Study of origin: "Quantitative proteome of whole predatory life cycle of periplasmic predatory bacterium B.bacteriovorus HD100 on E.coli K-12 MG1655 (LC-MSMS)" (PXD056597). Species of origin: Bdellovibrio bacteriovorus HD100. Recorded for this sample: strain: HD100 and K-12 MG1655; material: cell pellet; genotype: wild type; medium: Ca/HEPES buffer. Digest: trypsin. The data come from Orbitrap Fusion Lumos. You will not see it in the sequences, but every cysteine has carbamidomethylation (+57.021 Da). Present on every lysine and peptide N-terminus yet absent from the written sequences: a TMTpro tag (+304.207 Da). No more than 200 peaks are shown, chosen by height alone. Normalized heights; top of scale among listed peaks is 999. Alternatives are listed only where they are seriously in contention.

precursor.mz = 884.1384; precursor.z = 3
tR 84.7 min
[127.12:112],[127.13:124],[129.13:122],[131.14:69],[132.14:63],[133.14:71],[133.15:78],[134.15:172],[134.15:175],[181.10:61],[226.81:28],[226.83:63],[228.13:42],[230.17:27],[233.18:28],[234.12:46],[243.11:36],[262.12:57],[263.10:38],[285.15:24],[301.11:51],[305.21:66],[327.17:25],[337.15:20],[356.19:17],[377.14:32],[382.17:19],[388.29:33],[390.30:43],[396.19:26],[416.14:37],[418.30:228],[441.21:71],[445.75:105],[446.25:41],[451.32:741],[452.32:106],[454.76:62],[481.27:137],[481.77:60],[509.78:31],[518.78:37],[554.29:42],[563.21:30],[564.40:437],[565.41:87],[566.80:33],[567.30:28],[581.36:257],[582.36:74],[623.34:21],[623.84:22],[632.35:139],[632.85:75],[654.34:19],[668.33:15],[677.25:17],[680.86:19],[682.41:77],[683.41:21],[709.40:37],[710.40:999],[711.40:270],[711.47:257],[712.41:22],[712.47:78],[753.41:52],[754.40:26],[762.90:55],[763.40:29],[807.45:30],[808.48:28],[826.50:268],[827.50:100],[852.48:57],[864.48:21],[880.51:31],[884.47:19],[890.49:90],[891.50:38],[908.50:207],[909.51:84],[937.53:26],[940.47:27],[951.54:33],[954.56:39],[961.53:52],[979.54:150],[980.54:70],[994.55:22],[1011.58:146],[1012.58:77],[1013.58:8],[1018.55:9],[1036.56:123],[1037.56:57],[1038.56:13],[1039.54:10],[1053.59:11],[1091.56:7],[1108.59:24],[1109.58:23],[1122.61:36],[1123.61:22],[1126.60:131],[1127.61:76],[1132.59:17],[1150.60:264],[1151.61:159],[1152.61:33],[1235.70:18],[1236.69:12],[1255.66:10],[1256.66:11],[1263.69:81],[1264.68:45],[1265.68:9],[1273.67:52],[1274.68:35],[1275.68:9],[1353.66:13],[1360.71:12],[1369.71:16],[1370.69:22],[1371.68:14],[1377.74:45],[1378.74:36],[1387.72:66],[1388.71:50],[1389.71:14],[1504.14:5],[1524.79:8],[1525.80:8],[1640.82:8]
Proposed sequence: LYEPTAGNINFDGQDFLK
Match confidence: 0.99
Runners-up: nothing close
Formula: C109[13C]14H186N24[15N]4O36; Explained intensity: 83%; Bond coverage: 17 of 17; From protein: Oligopeptide ABC transporter, ATP-binding protein (appF, Q6ML32); Location: 67-84; Species: Bdellovibrio bacteriovorus; Neutral mass: 2649.393 Da
Fragment matches:
451.32 y(1) +K
564.40 y(2) +L
711.47 y(3) +F
826.50 y(4) +D
954.56 y(5) +Q
1011.58 y(6) +G
1126.60 y(7) +D
1273.67 y(8) +F
1387.72 y(9) +N
418.30 b(1) +L
581.36 b(2) +Y
710.40 b(3) +E
807.45 b(4) +P
908.50 b(5) +T
979.54 b(6) +A
1036.56 b(7) +G
1150.60 b(8) +N
1263.69 b(9) +I
1377.74 b(10) +N
1524.79 b(11) +F
937.53 y(5)-NH3
994.55 y(6)-NH3
1108.59 y(7)-H2O
1109.58 y(7)-NH3
1255.66 y(8)-H2O
1256.66 y(8)-NH3
1369.71 y(9)-H2O
1370.69 y(9)-NH3
890.49 b(5)-H2O
961.53 b(6)-H2O
1018.55 b(7)-H2O
1132.59 b(8)-H2O
1360.71 b(10)-NH3
390.30 a(1)
682.41 a(3)
880.51 a(5)
951.54 a(6)
1122.61 a(8)
228.13 int(NI)
234.12 int(NF-CO)
243.11 int(AGN)
262.12 int(NF)
263.10 int(FD)
285.15 int(GNI)
301.11 int(DGQ)
327.17 int(PTAG)
356.19 int(AGNI)
377.14 int(NFD)
416.14 int(DGQD)
441.21 int(PTAGN)
554.29 int(PTAGNI)
305.21 cleaved tag
127.12 reporter
127.13 reporter
129.13 reporter
131.14 reporter
132.14 reporter
133.14 reporter
133.15 reporter
134.15 reporter
134.15 reporter
452.32 y(1) M+1
565.41 y(2) M+1
582.36 b(2) M+1
683.41 a(3) M+1
711.40 b(3) M+1
712.41 b(3) M+2
712.47 y(3) M+1
827.50 y(4) M+1
891.50 b(5)-H2O M+1
909.51 b(5) M+1
980.54 b(6) M+1
1012.58 y(6) M+1
1013.58 y(6) M+2
1037.56 b(7) M+1
1123.61 a(8) M+1
1127.61 y(7) M+1
1151.61 b(8) M+1
1152.61 b(8) M+2
1264.68 b(9) M+1
1265.68 b(9) M+2
1274.68 y(8) M+1
1275.68 y(8) M+2
1378.74 b(10) M+1
1388.71 y(9) M+1
1389.71 y(9) M+2
1525.80 b(11) M+1